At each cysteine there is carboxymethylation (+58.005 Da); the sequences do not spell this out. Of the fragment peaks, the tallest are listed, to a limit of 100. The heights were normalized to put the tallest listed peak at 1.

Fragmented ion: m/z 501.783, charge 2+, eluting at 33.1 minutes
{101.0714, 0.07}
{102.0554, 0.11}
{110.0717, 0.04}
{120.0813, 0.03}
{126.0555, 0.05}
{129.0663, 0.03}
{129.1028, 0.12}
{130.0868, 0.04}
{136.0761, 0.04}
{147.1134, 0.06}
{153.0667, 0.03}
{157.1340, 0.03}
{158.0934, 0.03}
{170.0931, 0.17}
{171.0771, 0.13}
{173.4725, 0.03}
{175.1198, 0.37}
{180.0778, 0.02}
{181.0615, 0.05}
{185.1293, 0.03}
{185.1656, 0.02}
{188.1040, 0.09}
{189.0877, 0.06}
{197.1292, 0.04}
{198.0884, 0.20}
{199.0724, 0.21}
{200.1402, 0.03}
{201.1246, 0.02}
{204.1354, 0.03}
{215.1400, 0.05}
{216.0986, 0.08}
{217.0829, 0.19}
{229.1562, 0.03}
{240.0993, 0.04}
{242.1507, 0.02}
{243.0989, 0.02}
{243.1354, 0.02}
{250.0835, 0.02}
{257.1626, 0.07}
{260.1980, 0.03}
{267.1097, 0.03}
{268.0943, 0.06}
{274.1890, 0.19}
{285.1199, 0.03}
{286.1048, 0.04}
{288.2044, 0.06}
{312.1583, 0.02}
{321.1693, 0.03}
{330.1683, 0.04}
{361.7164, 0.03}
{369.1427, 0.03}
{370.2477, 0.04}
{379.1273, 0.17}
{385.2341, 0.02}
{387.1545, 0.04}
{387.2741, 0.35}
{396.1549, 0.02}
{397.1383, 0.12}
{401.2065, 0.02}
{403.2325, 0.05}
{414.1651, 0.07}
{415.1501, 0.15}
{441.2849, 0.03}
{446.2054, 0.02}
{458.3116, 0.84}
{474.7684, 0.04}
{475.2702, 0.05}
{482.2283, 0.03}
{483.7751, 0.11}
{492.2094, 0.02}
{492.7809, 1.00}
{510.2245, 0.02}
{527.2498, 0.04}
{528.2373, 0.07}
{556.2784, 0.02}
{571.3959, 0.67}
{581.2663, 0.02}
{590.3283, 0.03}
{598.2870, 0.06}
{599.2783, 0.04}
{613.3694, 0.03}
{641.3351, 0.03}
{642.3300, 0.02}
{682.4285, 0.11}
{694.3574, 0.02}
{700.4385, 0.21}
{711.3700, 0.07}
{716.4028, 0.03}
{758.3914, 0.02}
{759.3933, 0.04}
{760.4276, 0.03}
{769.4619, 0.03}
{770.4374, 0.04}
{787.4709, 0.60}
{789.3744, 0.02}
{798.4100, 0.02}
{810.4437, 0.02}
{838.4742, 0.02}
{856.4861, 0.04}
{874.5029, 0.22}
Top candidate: QSSELALVR [0.99]
Elemental formula: C42H75N13O15 | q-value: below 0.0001 | Order not fixed by the main ion series: none
Fragment matches: 175.12 = y1; 274.19 = y2; 387.27 = y3; 458.31 = y4; 571.40 = y5; 700.44 = y6; 787.47 = y7; 874.50 = y8; 216.10 = b2; 158.09 = y1-NH3; 257.16 = y2-NH3; 370.25 = y3-NH3; 441.28 = y4-NH3; 682.43 = y6-H2O; 769.46 = y7-H2O; 770.44 = y7-NH3; 385.23 = y7-H2O²⁺; 856.49 = y8-H2O; 198.09 = b2-H2O; 199.07 = b2-NH3; 285.12 = b3-H2O; 286.10 = b3-NH3; 414.17 = b4-H2O; 415.15 = b4-NH3; 527.25 = b5-H2O; 528.24 = b5-NH3; 598.29 = b6-H2O; 711.37 = b7-H2O; 810.44 = b8-H2O; 101.07 = a1; 188.10 = a2; 492.78 = p-H2O²⁺; 157.13 = internal LA-CO; 185.13 = internal LA; 189.09 = internal SE-CO; 215.14 = internal EL-CO; 217.08 = internal SE; 243.14 = internal EL; 312.16 = internal SEL-H2O; 330.17 = internal SEL; 401.21 = internal SELA; 102.06 = E immonium

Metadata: Organism of origin: Sus scrofa. Sample details: material: vocal fold; treatment: decellularized. Proteins were digested with trypsin. The spectra were recorded on Orbitrap Fusion.